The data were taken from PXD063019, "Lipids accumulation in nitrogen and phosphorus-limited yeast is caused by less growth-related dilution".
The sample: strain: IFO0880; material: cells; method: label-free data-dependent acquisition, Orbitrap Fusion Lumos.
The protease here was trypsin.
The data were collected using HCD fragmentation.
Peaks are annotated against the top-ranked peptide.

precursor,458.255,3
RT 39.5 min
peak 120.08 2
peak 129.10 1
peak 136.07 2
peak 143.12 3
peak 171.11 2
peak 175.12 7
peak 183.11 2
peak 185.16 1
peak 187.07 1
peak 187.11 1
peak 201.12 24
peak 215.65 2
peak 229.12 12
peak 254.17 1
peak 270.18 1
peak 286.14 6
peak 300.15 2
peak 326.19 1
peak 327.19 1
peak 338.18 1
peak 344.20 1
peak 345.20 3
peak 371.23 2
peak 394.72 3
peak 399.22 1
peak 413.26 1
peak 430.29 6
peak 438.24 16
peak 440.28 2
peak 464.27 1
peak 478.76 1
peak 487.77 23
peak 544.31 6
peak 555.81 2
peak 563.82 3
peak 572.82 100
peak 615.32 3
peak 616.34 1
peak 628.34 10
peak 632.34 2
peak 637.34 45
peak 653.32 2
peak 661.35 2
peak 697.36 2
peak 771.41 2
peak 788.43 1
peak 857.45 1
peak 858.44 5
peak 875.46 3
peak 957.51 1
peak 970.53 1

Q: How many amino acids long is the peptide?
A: It contains 13 residues.

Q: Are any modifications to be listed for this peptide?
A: None.

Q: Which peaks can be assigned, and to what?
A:
- GL-CO internal, 143.12
- GL internal, 171.11
- y1, 175.12
- EG internal, 187.07
- VS internal, 187.11
- a2, 201.12
- y3 2+, 215.65
- b2, 229.12
- GLV internal, 270.18
- b3, 286.14
- EGL internal, 300.15
- a4, 371.23
- y7 2+, 394.72
- b4, 399.22
- y3-NH3, 413.26
- y3, 430.29
- y8 2+, 438.24
- y9-H2O 2+, 478.76
- y9 2+, 487.77
- y10 2+, 544.31
- y11-H2O 2+, 563.82
- y11 2+, 572.82
- y5-NH3, 615.32
- y12-H2O 2+, 628.34
- y5, 632.34
- y12 2+, 637.34
- y7-NH3, 771.41
- y7, 788.43
- y8-H2O, 857.45
- y8-NH3, 858.44
- y8, 875.46
- y9-NH3, 957.51

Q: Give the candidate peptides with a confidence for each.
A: VEGLVSGVSDVRR [0.99]

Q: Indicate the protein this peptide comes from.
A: Uncharacterized protein (FGENESH: predicted gene_11.171, A0A0K3CJH1, Rhodotorula toruloides), residues 353 to 365.

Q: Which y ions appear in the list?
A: y1, y3, y5, y7, y8, y9, y10, y11 and y12.

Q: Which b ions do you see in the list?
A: b2, b3 and b4.